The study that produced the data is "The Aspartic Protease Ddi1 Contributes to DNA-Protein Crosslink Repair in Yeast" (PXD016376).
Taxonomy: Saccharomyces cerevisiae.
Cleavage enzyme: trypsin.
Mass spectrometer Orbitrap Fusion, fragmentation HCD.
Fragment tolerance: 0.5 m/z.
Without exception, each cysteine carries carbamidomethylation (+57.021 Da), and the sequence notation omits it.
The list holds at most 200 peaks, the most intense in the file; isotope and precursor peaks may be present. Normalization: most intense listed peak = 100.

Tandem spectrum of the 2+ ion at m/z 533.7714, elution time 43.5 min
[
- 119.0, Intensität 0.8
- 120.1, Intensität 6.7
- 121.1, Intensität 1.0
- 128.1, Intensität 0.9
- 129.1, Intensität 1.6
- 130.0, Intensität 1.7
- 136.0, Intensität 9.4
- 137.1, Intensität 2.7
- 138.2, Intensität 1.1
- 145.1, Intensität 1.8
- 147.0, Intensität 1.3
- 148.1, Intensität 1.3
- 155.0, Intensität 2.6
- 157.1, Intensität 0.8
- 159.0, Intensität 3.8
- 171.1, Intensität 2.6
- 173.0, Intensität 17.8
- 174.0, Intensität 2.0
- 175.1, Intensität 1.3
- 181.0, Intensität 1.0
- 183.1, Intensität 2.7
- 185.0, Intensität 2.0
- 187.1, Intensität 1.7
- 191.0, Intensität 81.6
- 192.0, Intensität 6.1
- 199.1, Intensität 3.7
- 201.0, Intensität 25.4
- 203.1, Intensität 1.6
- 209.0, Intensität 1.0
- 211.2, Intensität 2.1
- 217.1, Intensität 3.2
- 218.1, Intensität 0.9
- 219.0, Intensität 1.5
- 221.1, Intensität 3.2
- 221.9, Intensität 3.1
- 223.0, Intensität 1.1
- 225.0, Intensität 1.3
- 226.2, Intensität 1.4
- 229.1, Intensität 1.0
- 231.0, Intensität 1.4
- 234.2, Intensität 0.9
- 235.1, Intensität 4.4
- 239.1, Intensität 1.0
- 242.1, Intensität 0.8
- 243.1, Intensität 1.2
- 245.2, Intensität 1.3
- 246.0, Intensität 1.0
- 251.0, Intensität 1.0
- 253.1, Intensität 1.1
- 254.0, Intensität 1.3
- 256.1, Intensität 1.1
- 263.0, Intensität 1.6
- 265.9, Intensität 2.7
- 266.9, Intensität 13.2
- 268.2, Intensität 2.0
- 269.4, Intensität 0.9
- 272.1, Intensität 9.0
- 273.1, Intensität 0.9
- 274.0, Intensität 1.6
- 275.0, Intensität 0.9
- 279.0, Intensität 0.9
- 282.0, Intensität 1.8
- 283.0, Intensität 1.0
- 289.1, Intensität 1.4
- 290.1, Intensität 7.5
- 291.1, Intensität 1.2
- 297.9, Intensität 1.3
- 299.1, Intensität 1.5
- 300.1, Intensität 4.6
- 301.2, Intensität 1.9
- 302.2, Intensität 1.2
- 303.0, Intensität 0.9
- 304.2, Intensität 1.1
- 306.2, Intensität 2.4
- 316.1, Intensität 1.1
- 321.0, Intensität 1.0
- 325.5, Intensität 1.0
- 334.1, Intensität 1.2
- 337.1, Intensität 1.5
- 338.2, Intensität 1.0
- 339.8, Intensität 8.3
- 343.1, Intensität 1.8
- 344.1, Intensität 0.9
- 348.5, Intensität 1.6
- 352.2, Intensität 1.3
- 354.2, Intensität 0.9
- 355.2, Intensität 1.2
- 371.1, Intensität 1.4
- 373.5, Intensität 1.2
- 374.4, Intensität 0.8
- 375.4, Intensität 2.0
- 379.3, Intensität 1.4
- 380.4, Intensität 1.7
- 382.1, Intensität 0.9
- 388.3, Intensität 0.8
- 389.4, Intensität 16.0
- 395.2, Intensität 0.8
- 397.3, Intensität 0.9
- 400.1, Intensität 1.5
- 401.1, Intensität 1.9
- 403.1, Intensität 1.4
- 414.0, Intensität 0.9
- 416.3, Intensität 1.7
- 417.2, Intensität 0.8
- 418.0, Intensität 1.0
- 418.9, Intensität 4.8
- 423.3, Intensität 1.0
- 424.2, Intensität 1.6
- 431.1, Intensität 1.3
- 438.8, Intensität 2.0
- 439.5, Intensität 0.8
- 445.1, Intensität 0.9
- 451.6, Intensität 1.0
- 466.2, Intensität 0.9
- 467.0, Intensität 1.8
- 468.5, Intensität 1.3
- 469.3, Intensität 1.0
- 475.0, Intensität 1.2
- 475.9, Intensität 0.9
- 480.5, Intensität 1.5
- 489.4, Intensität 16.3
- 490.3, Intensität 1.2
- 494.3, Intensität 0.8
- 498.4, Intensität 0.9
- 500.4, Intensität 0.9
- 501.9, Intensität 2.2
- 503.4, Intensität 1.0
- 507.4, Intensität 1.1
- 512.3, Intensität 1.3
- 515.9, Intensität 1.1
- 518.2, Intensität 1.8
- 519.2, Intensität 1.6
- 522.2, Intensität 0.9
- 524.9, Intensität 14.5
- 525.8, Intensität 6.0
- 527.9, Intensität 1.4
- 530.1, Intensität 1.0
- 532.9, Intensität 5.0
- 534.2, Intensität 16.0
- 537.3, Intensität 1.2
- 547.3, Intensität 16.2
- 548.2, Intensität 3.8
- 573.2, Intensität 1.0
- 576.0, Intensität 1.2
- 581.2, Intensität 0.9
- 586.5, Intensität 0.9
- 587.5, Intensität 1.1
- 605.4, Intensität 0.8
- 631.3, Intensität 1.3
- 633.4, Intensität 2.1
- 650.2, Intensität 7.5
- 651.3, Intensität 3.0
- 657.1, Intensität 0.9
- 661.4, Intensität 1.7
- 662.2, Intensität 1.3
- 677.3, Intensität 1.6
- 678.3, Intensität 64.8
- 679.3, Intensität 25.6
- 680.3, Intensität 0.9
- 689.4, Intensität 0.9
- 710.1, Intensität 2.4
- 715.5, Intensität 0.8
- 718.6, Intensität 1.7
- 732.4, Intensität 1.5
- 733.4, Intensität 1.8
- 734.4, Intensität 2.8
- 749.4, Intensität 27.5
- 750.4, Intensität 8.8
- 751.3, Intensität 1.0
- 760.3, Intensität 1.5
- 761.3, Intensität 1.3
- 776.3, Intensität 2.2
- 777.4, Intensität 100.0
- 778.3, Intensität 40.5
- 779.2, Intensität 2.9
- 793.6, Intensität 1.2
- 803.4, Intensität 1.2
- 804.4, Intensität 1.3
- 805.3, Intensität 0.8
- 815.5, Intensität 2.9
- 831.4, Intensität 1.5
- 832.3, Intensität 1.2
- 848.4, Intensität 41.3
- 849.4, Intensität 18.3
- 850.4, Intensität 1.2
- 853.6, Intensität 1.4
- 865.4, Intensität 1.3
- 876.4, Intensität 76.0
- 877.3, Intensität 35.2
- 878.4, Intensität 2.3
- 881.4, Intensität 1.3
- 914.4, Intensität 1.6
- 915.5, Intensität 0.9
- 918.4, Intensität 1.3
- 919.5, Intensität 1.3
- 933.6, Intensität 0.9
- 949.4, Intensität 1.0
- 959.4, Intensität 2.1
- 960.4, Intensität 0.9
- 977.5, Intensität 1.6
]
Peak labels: 191.0 = y2, 290.1 = y3, 547.3 = b5, 678.3 = b6, 339.8 = b6^2, 777.4 = b7, 876.4 = b8, 489.4 = b9^2, 173.0 = y2-H2O, 272.1 = y3-H2O, 959.4 = b9-H2O, 749.4 = a7, 848.4 = a8, 389.4 = b7^2 or y4, 524.9 = p-H2O^2, 120.1 = immonium F, 548.2 = b5 iso1, 679.3 = b6 iso1, 778.3 = b7 iso1, 877.3 = b8 iso1, 960.4 = b9-H2O iso1
Likeliest peptide: RGEGFMVVTA (prob. 0.99)
Modifications: none
Formula: C46H75N13O14S
Calculated monoisotopic mass: 1065.5277 Da
Error: +0.5 ppm
Cleavages seen: 5 of 9
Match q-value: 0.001
Observed mass: 1065.528 Da
Specificity: one end was not made by the enzyme
Residues whose order the peaks leave open: R1-F5